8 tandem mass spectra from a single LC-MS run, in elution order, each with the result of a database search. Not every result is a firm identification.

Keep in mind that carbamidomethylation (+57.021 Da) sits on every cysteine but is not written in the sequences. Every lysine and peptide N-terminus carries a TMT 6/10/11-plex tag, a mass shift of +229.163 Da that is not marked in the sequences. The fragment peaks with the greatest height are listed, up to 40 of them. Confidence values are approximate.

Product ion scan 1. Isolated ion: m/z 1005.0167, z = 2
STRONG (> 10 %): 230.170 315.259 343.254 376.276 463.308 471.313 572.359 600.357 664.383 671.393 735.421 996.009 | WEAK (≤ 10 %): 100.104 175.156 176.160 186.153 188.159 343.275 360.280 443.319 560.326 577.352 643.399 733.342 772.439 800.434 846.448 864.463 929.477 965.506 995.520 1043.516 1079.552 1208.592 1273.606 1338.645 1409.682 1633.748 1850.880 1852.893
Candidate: LQEAEENTEASNSK selected as M+1
Estimated confidence: very high, 99%
Theoretical neutral mass: 2007.0162 Da
Neutral mass: 2008.019 Da (M+1 peak)
Interpreted peaks:
230.170,tag ion
600.357,b3+
343.254,b1+
315.259,a1+
471.313,b2+
463.308,y2+
664.383,y4+
376.276,y1+
996.009,prec-NH3++
572.359,a3+
735.421,y5+
671.393,b4+
800.434,b5+
1043.516,b7+
577.352,y3+
1273.606,b9+
1079.552,y8+
864.463,y6+
929.477,b6+
643.399,a4+
965.506,y7+
772.439,a5+
443.319,a2+
846.448,y6-H2O+
1208.592,y9+
560.326,y3-NH3+

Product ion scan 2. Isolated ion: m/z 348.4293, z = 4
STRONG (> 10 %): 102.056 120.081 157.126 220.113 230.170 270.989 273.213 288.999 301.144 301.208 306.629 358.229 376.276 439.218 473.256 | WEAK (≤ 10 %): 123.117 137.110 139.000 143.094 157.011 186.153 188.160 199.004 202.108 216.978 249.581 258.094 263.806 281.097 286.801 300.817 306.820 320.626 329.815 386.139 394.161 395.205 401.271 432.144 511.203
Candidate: AGDEFVEK with a calcium ion in place of two protons (+37.947 Da) (unlocalised)
Estimated confidence: high, 90%
Neutral mass: 1389.688 Da
Interpreted peaks:
230.170,tag ion
376.276,y1+
301.208,b1+
120.081,imm F
273.213,a1+
358.229,b2+
102.056,imm E
511.203,b3+

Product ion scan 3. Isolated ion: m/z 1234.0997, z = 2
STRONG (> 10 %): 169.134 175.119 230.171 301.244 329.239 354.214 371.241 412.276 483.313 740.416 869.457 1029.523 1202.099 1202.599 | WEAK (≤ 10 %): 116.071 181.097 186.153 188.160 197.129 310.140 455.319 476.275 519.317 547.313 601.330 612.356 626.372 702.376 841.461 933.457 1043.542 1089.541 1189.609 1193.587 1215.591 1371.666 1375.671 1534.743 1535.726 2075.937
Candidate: VM[+15.9949]AENE[+14.0157]YGVGEPTETTEPVR
Estimated confidence: low, 45%
Other candidates: VM[+15.9949]AE[+14.0157]NEYGVGEPTETTEPVR - low, 45%
Same sequence; the site is what is uncertain.
Neutral mass: 2466.185 Da
Interpreted peaks for the leading candidate:
230.171,tag ion
301.244,a1+
329.239,b1+
371.241,y3+
412.276,b2-CH4SO+
1202.599,prec-CH4SO++ iso1
175.119,y1+
1029.523,y9+
483.313,b3-CH4SO+
869.457,b6-CH4SO+
354.214,y3-NH3+
169.134,internal PV-CO
1202.099,prec-CH4SO++
1215.591,y11+
476.275,b2+
702.376,y6+
1089.541,b8-CH4SO+
547.313,b3+
1371.666,y13+
1534.743,y14+
197.129,internal PV
1535.726,b12+
612.356,b4-CH4SO+
601.330,y5+
519.317,a3+
933.457,b6+

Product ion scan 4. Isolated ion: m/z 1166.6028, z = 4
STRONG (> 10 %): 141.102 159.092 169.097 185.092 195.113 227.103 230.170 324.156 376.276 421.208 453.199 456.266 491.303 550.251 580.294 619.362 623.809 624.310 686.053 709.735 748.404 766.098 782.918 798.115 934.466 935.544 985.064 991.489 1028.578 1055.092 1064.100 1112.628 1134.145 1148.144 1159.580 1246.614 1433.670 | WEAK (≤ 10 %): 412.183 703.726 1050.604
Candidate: PEPTKKEENEVSAPAPPPEEWSLGESPAGGEEQDK selected as M+1
Estimated confidence: high, 90%
Theoretical neutral mass: 4661.3796 Da
Neutral mass: 4662.382 Da (M+1 peak)
Interpreted peaks:
376.276,y1+
580.294,y9++
230.170,tag ion
1159.580,y9+
1148.144,b15++
491.303,y2+
991.489,y7+
1064.100,b13++
619.362,y3+
550.251,internal PPPEE
748.404,y4+
453.199,internal PPEE
985.064,b11++
159.092,imm W
421.208,internal PPPE
324.156,internal PPE
169.097,internal AP
1028.578,b12++
624.310,y10++ iso1
623.809,y10++
1112.628,b14++
141.102,internal AP-CO
456.266,b2+
1055.092,b13-H2O++
934.466,y6+
1246.614,y10+
227.103,internal EP
709.735,b13+++
195.113,internal PP
185.092,internal SP
686.053,b12+++
798.115,b16+++
412.183,internal PAGGE

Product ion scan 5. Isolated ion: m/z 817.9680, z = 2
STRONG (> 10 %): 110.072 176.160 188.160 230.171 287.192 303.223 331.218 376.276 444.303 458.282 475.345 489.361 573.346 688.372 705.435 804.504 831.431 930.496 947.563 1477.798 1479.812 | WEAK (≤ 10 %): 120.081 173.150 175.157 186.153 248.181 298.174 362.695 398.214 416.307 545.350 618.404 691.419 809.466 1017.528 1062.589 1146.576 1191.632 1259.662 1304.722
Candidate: TLEEEVTEVK
Estimated confidence: moderate, 75%
Neutral mass: 1633.921 Da
Interpreted peaks:
230.171,tag ion
376.276,y1+
331.218,b1+
831.431,b5+
705.435,y4+
444.303,b2+
573.346,b3+
303.223,a1+
930.496,b6+
804.504,y5+
475.345,y2+
416.307,a2+
1062.589,y7+
545.350,a3+
1304.722,y9+
1259.662,b9+
1191.632,y8+

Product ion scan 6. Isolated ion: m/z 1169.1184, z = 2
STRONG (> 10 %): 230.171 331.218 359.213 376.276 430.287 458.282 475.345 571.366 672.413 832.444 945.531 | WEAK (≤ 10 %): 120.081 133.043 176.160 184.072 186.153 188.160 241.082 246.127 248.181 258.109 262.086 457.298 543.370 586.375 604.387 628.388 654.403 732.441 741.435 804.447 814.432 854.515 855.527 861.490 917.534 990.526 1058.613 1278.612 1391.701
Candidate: EVLTCILCQEEQEVK selected as M+1
Estimated confidence: very high, 99%
Theoretical neutral mass: 2335.2169 Da
Neutral mass: 2336.222 Da (M+1 peak)
Interpreted peaks:
230.171,tag ion
359.213,b1+
458.282,b2+
376.276,y1+
571.366,b3+
331.218,a1+
475.345,y2+
832.444,b5+
430.287,a2+
672.413,b4+
945.531,b6+
604.387,y3+
732.441,y4+
804.447,a5+
814.432,b5-H2O+
654.403,b4-H2O+
861.490,y5+
543.370,a3+
1058.613,b7+
1278.612,y8+
1391.701,y9+
917.534,a6+
133.043,imm C(cam)
990.526,y6+
586.375,y3-H2O+
258.109,internal QE
262.086,internal TC

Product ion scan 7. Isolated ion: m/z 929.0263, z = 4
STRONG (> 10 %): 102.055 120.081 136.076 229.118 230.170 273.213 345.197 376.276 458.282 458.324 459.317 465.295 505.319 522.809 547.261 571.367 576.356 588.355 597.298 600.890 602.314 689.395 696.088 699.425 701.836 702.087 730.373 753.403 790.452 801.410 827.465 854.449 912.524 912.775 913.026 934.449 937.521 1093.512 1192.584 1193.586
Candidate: DLLQTELSGFLDVQKDADAVDKVM[+15.9949]K selected as M+2
Estimated confidence: low, 60%
Neutral mass: 3712.076 Da (M+2 peak)
Interpreted peaks:
230.170,tag ion
376.276,y1+
913.026,prec-CH4SO++++ iso2
912.775,prec-CH4SO++++ iso1
345.197,b1+
120.081,imm F
571.367,b3+
458.282,b2+
912.524,prec-CH4SO++++
699.425,b4+
102.055,imm E
459.317,y2-CH4SO+

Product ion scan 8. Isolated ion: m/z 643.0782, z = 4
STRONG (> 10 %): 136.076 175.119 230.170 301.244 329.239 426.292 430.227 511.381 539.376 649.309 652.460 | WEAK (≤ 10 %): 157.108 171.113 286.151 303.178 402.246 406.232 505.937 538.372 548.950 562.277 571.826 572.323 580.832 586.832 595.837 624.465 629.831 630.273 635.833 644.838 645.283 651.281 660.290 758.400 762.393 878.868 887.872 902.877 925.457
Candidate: VPLILGSPEDVQEYLSCVQR plus a calcium ion in place of two protons (+37.947 Da), site not determined
Estimated confidence: high, 90%
Neutral mass: 2568.284 Da
Interpreted peaks:
539.376,b3+
329.239,b1+
652.460,b4+
230.170,tag ion
649.309,y5+
301.244,a1+
511.381,a3+
175.119,y1+
136.076,imm Y
426.292,b2+
624.465,a4+
762.393,y6+
925.457,y7+
402.246,y3+
562.277,y4+
286.151,y2-NH3+
303.178,y2+
171.113,internal LG
902.877,y15++
157.108,y1-H2O+

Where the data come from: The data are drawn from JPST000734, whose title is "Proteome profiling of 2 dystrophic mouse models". The origin of the sample is Mus musculus. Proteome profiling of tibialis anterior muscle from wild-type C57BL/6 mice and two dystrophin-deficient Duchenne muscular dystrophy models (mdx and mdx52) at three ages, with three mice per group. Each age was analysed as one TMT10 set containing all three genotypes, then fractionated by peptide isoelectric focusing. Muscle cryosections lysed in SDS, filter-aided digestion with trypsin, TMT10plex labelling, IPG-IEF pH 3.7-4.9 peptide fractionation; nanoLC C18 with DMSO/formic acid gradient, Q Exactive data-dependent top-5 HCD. Sample details: strain: C57BL/6 background; material: tibialis anterior muscle; health: mixed: healthy and Duchenne muscular dystrophy models; multiplexed genotypes: wild type, mdx, mdx52 (3 mice each); fraction: IEF fraction 26. The peptides come from proteins digested with trypsin. Fragment spectra were generated by HCD and measured on Q Exactive.